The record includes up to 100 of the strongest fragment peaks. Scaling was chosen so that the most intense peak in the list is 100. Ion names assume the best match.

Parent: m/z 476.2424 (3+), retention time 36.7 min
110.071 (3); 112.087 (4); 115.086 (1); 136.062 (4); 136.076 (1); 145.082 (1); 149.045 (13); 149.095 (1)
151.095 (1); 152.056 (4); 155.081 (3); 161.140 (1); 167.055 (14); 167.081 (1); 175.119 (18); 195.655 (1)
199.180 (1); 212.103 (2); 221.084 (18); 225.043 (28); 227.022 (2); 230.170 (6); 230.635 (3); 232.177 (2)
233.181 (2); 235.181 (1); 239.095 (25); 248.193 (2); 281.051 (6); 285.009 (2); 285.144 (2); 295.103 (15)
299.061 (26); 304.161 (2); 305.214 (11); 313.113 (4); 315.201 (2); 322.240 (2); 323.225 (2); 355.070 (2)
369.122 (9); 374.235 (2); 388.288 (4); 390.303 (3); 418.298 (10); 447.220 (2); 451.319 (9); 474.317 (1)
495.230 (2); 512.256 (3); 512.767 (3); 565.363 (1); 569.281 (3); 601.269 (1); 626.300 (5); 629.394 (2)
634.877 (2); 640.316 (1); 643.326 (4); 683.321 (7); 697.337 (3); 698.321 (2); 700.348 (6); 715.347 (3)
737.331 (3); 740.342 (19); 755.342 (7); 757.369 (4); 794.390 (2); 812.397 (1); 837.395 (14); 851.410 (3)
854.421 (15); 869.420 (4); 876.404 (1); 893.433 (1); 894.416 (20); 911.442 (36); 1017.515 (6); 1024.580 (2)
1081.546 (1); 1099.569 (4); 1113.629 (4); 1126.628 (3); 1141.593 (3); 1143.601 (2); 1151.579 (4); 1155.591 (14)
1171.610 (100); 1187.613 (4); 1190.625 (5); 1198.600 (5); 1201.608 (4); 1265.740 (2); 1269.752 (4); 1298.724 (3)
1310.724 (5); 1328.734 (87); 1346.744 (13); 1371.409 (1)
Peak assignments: 175.119 [y1], 304.161 [y2], 230.635 [y3^2], 418.298 [b1], 629.394 [b4], 643.326 [y6-H3PO4], 700.348 [y7-H3PO4], 757.369 [y8-H3PO4], 854.421 [y9-H3PO4], 911.442 [y10-H3PO4], 390.303 [a1], 112.087 [imm(R-NH3)], 305.214 [cleaved tag]
Best match: [+304.2071]-LGPGGGGS[+79.9663]RER
Match confidence: good
Competing matches: n/a
Mods: a TMTpro tag on the N-terminus and phosphorylation on S8; Formula: C49[13C]7H97N18[15N]2O21P; Precursor mass error: +0.2 ppm; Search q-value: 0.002; Precursor neutral mass: 1425.705 Da; Order not fixed by the main ion series: G2-G4, G5-S8

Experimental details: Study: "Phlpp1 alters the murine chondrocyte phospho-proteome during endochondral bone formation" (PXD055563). The sample under study is from Mus musculus. Sample conditions: material: chondrocytes; extract: phosphopeptide enriched (Fe-NTA); fraction: 07. Peptides were produced with trypsin as the protease. Analysis was carried out on Orbitrap Fusion Lumos.